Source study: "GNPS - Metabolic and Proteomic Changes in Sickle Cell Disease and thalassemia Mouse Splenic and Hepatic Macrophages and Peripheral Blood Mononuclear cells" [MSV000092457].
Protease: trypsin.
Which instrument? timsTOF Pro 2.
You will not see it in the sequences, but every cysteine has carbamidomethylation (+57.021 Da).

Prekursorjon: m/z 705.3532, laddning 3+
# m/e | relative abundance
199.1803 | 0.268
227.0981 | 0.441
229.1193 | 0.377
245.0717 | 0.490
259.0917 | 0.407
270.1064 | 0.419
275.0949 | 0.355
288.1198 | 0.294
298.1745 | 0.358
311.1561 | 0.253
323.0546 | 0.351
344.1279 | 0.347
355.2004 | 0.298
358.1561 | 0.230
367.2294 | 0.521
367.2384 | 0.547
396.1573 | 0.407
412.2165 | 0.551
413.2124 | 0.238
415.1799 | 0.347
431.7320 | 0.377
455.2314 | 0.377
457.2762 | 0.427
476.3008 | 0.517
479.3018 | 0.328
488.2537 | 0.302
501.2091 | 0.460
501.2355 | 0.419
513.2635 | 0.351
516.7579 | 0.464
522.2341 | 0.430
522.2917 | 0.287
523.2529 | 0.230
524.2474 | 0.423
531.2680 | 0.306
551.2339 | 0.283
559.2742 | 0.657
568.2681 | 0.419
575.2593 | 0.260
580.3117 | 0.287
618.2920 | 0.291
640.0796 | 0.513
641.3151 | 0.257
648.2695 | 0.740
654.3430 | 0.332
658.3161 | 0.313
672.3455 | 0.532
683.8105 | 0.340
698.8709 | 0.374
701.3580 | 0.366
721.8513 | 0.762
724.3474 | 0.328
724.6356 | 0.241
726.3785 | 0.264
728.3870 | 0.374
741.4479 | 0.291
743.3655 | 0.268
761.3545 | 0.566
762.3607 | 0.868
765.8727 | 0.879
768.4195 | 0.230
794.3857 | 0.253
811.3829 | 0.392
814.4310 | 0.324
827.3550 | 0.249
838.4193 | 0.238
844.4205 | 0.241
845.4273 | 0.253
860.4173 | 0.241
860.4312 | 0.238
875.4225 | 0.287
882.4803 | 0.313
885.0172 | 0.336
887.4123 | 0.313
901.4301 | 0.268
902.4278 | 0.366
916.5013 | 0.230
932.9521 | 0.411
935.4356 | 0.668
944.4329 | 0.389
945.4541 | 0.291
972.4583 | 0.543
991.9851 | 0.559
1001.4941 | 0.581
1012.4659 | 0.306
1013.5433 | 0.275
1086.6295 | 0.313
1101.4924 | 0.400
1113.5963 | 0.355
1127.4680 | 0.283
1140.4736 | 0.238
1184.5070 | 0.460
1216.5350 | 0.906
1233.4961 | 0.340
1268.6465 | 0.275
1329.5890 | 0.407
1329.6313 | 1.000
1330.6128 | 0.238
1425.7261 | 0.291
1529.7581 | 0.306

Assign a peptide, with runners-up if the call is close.
LLSAAESLLDEETTVEHEK, 99%

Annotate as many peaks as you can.
1329.6313 → y11
1216.5350 → y10
721.8513 → y12^2+
935.4356 → y17-H2O^2+
991.9851 → y18-H2O^2+
367.2384 → b4-H2O
972.4583 → y8
672.3455 → b7
524.2474 → y4-H2O
270.1064 → internal-AES-H2O
1101.4924 → y9
944.4329 → y17^2+
654.3430 → b7-H2O
724.3474 → y6-H2O
1529.7581 → y13
288.1198 → internal-AES
1013.5433 → b10
199.1803 → a2
641.3151 → y5
413.2124 → y3
358.1561 → internal-LDE